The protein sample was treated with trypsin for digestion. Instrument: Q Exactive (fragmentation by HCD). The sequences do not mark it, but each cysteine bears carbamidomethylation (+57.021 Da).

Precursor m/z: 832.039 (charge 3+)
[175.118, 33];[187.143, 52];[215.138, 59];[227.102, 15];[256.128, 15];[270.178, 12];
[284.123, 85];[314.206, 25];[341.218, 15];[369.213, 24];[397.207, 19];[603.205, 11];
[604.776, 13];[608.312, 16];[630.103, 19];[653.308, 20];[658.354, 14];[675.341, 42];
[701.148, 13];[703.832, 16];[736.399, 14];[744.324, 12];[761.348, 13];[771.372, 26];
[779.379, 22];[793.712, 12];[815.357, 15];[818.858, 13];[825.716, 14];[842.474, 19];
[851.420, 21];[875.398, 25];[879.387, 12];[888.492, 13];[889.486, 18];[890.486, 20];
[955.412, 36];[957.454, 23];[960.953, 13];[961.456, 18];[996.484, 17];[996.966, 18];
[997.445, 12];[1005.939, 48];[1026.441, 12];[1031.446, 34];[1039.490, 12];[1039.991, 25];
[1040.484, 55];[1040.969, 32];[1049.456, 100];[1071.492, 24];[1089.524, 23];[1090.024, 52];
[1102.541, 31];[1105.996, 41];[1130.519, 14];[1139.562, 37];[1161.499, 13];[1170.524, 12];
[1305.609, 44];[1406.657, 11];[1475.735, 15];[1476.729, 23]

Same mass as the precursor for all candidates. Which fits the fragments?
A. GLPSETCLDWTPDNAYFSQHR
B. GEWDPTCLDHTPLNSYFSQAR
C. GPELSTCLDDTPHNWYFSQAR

Candidate C. In terms of matched b and y ions, the counts are 6 for A, 4 for B and 20 for C.

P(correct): 99%
Assignments:
* 175.118 = y1
* 608.312 = y5
* 771.372 = y6
* 957.454 = y7
* 1071.492 = y8
* 604.776 = y9^2+
* 1305.609 = y10
* 653.308 = y10^2+
* 1406.657 = y11
* 703.832 = y11^2+
* 761.348 = y12^2+
* 818.858 = y13^2+
* 875.398 = y14^2+
* 955.412 = y15^2+
* 1005.939 = y16^2+
* 1049.456 = y17^2+
* 1105.996 = y18^2+
* 1170.524 = y19^2+
* 284.123 = b3
* 397.207 = b4
* 256.128 = a3
* 369.213 = a4
* 227.102 = internal PE